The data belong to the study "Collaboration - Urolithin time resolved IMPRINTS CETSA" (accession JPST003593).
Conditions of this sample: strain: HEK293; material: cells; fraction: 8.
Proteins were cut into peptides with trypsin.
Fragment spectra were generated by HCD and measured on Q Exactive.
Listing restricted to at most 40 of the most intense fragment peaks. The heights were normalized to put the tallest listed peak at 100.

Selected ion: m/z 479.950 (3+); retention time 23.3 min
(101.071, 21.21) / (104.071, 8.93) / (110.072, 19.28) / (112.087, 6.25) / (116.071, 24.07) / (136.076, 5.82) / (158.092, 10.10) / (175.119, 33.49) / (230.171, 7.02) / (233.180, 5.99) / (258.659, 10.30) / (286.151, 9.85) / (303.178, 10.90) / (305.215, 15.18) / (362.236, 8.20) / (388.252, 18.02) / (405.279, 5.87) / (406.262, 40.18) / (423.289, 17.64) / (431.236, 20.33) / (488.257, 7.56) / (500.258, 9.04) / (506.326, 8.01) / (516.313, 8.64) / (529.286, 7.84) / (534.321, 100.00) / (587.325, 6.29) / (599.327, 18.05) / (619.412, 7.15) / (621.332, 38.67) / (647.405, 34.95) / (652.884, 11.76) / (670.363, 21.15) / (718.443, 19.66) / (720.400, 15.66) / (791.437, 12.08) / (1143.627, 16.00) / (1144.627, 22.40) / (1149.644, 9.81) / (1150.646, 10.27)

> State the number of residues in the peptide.
The peptide is 9 residues long.

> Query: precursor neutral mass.
It is 1436.828 Da, since (m/z − 1.00728) × 3 gives that value.

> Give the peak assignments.
175.12: y1 +R; 791.44: y6; 406.26: b1 +(+304.21)-T; 534.32: b2 +Q; 647.41: b3 +I; 1150.65: b7; 158.09: y1-NH3; 516.31: b2-H2O; 506.33: a2; 619.41: a3; 101.07: immonium Q; 112.09: immonium R-NH3; 305.22: tag ion

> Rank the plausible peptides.
(+304.21)-TQIIQDFLR (confidence 95%)

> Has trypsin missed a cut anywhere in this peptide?
It has none.

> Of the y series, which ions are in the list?
y1 and y6.